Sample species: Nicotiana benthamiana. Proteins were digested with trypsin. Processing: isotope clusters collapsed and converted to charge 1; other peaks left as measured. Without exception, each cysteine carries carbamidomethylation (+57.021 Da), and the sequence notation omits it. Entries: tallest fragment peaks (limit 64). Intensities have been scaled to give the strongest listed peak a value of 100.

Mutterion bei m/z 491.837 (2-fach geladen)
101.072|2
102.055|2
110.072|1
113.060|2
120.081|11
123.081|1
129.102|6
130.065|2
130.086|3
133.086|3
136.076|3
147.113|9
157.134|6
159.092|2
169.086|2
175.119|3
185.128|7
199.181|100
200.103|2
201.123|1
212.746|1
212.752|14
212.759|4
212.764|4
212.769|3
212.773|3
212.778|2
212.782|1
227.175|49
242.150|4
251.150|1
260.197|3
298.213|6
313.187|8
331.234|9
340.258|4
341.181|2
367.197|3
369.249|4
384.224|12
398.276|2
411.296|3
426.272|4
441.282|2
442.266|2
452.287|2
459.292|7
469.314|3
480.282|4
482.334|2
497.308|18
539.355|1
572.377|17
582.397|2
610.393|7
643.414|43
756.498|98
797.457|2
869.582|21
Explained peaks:
* 147.113 = y1 +K
* 260.197 = y2 +I
* 331.234 = y3 +A
* 459.292 = y4 +Q
* 572.377 = y5 +L
* 643.414 = y6 +A
* 756.498 = y7 +L
* 869.582 = y8 +L
* 227.175 = b2 +IL
* 340.258 = b3 +L
* 411.296 = b4 +A
* 129.102 = y1-H2O
* 130.086 = y1-NH3
* 441.282 = y4-H2O
* 442.266 = y4-NH3
* 199.181 = a2
* 157.134 = int LA-CO
* 185.128 = int LA
* 200.103 = int QA
* 242.150 = int LQ
* 298.213 = int LLA
* 313.187 = int ALQ
* 384.224 = int ALQA
* 426.272 = int LALQ
* 101.072 = immonium Q
Candidates, best first: {"ILLALQAIK": 0.99}
PTMs: none
Elemental formula: C47H87N11O11
Theoretical neutral mass: 981.6587 Da
Explained intensity: 78%
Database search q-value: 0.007
Precursor neutral mass: 981.659 Da
Stretches of unproven order: none